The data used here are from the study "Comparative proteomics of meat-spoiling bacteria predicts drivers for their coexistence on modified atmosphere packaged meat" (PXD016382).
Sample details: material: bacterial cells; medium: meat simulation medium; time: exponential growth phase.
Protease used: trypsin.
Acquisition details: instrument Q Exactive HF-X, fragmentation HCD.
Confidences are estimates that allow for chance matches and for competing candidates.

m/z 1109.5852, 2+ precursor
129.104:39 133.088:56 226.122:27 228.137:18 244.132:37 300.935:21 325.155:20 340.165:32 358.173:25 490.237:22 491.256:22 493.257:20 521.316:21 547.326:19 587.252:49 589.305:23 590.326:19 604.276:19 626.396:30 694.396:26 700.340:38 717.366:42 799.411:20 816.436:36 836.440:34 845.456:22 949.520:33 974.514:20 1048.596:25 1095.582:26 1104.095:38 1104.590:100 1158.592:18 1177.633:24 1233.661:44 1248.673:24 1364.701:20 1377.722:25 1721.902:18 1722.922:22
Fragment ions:
- 493.257: y5
- 836.440: y8 +TEL
- 949.520: y9 +I
- 1048.596: y10 +V
- 1177.633: y11 +E
- 1248.673: y12 +A
- 1377.722: y13 +E
- 717.366: y7-H2O
- 1364.701: b13-H2O
- 228.137: internal LGG
Candidate: DSRGNPTLEAEVITELGGFGR, fairly confident
Modified residues: none | Formula: C94H152N28O34 | Mass error: +24.0 ppm | Share of listed intensity explained: 22% | Bonds covered: 7 of 20 | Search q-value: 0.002 | Observed mass: 2217.156 Da | Specificity: one end was not made by the enzyme